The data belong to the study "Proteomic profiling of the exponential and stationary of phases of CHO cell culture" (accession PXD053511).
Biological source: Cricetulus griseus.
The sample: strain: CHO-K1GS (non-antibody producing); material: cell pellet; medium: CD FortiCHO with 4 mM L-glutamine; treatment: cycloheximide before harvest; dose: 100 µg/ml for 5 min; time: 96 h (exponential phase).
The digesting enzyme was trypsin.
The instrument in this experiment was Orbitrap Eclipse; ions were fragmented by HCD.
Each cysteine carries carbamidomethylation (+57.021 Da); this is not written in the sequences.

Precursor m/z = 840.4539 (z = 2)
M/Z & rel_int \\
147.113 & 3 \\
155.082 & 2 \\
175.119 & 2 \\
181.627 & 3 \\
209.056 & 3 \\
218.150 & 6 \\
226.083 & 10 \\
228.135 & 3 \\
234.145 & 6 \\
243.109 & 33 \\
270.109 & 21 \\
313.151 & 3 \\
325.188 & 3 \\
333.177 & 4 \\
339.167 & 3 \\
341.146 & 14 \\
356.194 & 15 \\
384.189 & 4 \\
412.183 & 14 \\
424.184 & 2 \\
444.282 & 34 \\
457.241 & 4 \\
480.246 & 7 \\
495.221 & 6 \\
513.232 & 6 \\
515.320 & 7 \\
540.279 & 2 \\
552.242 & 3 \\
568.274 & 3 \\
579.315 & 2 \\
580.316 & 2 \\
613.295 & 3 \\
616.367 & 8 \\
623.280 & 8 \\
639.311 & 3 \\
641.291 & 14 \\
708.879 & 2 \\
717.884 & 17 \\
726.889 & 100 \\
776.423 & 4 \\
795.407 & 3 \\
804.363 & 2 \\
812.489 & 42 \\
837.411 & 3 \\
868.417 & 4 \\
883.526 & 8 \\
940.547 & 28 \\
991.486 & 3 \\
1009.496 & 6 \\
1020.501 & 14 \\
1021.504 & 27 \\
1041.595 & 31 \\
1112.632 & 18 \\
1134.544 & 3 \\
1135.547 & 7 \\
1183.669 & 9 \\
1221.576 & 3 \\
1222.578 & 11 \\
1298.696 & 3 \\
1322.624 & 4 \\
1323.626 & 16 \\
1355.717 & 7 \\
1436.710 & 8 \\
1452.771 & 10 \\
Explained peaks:
726.889 y16(2+)
812.489 y8
444.282 y4
1041.595 y11
940.547 y10
270.109 PGD internal
1112.632 y12
717.884 y16-H2O(2+)
341.146 PGDA internal
412.183 PGDAA internal
1452.771 y16
1183.669 y13
616.367 y6
883.526 y9
515.320 y5
1355.717 y15
234.145 y2
513.232 PGDAAT internal
868.417 b11
776.423 y17(2+)
1298.696 y14
147.113 y1
568.274 b7
639.311 b8
228.135 b3
325.188 b4
540.279 a7
155.082 PG internal
Top candidate: AGVPGDAATGAPVTAPLSK, 99%
Chemical formula: C73H122N20O25
Theoretical neutral mass: 1678.8890 Da
Precursor mass error: +2.5 ppm
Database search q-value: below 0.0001
Organism: Cricetulus griseus
Measured neutral mass: 1678.893 Da